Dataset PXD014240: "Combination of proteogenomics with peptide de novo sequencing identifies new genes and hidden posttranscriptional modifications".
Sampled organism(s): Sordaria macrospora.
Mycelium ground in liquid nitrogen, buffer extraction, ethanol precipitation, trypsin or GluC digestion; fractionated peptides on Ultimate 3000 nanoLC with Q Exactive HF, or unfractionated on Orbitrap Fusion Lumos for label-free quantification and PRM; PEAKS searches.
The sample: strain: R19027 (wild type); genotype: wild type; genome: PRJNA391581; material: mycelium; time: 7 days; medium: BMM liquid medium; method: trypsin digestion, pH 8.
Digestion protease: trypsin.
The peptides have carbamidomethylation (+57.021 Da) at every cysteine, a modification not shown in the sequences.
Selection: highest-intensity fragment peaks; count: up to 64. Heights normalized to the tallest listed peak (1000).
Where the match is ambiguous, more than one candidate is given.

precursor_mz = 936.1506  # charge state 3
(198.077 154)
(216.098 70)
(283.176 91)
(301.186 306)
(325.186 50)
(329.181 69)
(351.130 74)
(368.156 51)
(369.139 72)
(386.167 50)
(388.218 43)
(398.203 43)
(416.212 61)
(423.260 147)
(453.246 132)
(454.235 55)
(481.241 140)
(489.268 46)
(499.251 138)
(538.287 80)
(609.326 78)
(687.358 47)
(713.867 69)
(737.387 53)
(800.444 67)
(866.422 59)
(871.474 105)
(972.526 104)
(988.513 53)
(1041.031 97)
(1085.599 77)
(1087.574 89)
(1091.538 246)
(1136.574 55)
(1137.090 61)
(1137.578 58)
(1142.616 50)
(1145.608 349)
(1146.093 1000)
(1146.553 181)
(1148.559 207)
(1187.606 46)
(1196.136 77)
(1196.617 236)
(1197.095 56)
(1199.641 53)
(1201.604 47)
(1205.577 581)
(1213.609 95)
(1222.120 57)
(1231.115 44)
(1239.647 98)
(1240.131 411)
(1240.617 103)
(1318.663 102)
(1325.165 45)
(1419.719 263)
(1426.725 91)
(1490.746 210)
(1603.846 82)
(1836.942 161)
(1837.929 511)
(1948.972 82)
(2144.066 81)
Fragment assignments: 423.260 y3 +YLK | 538.287 y4 +D | 609.326 y5 +A | 737.387 y6 +Q | 866.422 y7 +E | 1091.538 y9 +PQ | 1148.559 y10 +G | 1205.577 y11 +G | 1318.663 y12 +L | 1419.719 y13 +T | 1490.746 y14 +A | 1603.846 y15 +L | 1837.929 y17 +PH | 1145.608 y21^2 | 1196.136 y22^2 +T | 1239.647 y23^2 +S | 216.098 b3 +GTG | 329.181 b4 +L | 416.212 b5 +S | 1948.972 y18-NH3 | 1136.574 y21-H2O^2 | 1137.090 y21-NH3^2 | 1187.606 y22-NH3^2 | 1231.115 y23-NH3^2 | 398.203 b5-H2O | 499.251 b6-H2O | 301.186 a4 | 388.218 a5 | 325.186 internal-PIN | 368.156 internal-QEQ-H2O | 386.167 internal-QEQ | 453.246 internal-PINQ | 687.358 internal-PINQPH
Interpretation: GTGLSTPINQPHLATLGGPQEQADYLK - confident
PTMs: none | Elemental formula: C123H196N34O41 | Calculated mass: 2805.4297 Da | Explained intensity: 53% | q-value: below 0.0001 | Measured neutral mass: 2805.430 Da